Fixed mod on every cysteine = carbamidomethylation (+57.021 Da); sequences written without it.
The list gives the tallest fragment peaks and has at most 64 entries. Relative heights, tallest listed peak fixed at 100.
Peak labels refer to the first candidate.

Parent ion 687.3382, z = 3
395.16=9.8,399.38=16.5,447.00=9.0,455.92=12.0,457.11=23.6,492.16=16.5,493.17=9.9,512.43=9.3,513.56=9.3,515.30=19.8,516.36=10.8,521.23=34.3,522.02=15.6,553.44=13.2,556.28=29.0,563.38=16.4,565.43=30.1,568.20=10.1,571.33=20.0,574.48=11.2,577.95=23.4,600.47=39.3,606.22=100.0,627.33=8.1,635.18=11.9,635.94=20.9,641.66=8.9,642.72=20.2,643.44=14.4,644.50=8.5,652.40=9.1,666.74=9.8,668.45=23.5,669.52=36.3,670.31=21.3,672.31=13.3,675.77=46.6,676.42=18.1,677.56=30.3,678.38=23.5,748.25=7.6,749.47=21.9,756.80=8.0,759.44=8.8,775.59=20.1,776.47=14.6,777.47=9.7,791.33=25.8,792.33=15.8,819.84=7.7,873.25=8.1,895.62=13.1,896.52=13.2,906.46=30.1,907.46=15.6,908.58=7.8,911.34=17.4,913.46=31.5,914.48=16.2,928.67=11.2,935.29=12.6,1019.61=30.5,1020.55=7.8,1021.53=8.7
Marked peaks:
* 492.16 = y4
* 521.23 = b8++
* 563.38 = y5
* 574.48 = y10++
* 577.95 = b9++
* 606.22 = y15+++
* 677.56 = y6
* 749.47 = b12++
* 759.44 = b6-NH3
* 791.33 = y7
* 792.33 = y7 M+1
* 896.52 = b7-NH3
* 906.46 = y8
* 907.46 = y8 M+1
* 913.46 = b7
* 914.48 = b7 M+1
* 1019.61 = y9
* 1020.55 = y9 M+1
Best candidate: EDLRYVHQLDNNASVMR [0.99]
Mods: none
Theoretical neutral mass: 2058.9905 Da
Precursor error: +1.1 ppm
Share of listed intensity explained: 38%
Bonds covered: 8 of 16
Neutral mass: 2058.993 Da

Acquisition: Digested with trypsin. Fragmentation was carried out by CID, with LTQ Orbitrap Elite as the instrument. The fragment scans are low resolution (about ±0.5 m/z).